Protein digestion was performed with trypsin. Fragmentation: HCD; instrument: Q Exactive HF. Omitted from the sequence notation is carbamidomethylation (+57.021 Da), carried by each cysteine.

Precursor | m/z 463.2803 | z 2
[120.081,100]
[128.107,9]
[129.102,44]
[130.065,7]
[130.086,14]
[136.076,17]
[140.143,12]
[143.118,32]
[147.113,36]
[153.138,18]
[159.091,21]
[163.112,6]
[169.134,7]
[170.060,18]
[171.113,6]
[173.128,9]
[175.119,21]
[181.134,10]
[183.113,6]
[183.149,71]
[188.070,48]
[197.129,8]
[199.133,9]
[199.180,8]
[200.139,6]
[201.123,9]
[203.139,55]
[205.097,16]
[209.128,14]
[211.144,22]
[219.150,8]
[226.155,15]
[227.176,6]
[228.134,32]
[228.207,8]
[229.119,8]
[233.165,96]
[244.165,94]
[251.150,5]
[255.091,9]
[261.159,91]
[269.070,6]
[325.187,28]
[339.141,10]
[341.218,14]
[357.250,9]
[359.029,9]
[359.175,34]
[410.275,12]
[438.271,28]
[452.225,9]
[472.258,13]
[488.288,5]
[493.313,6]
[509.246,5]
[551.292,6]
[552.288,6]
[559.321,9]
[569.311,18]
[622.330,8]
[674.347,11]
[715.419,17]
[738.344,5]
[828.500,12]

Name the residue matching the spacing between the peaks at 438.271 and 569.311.
Subtraction gives 131.040, which matches the residue mass of methionine (M) (131.040).

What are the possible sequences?
PLNIMIPK, firm, 99%

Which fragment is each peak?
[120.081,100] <?>
[128.107,9] <?>
[129.102,44] <y1-H2O>
[130.065,7] <?>
[130.086,14] <y1-NH3>
[136.076,17] <?>
[140.143,12] <?>
[143.118,32] <?>
[147.113,36] <y1>
[153.138,18] <?>
[159.091,21] <?>
[163.112,6] <?>
[169.134,7] <?>
[170.060,18] <?>
[171.113,6] <?>
[173.128,9] <?>
[175.119,21] <?>
[181.134,10] <?>
[183.113,6] <?>
[183.149,71] <a2>
[188.070,48] <?>
[197.129,8] <?>
[199.133,9] <?>
[199.180,8] <?>
[200.139,6] <?>
[201.123,9] <?>
[203.139,55] <?>
[205.097,16] <?>
[209.128,14] <?>
[211.144,22] <b2>
[219.150,8] <?>
[226.155,15] <y2-H2O>
[227.176,6] <?>
[228.134,32] <?>
[228.207,8] <?>
[229.119,8] <?>
[233.165,96] <?>
[244.165,94] <y2>
[251.150,5] <?>
[255.091,9] <?>
[261.159,91] <?>
[269.070,6] <?>
[325.187,28] <b3>
[339.141,10] <?>
[341.218,14] <internal LNI>
[357.250,9] <y3>
[359.029,9] <?>
[359.175,34] <internal NIM>
[410.275,12] <a4>
[438.271,28] <b4>
[452.225,9] <?>
[472.258,13] <internal LNIM>
[488.288,5] <y4>
[493.313,6] <?>
[509.246,5] <?>
[551.292,6] <?>
[552.288,6] <b5-NH3>
[559.321,9] <?>
[569.311,18] <b5>
[622.330,8] <?>
[674.347,11] <?>
[715.419,17] <y6>
[738.344,5] <?>
[828.500,12] <y7>

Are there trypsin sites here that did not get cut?
None present.

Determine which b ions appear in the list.
b2, b3, b4 and b5.

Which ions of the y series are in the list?
y1, y2, y3, y4, y6 and y7.

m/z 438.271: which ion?
The signal at m/z 438.271 is annotated b4: the first 4 residues (PLNI), charge 1+.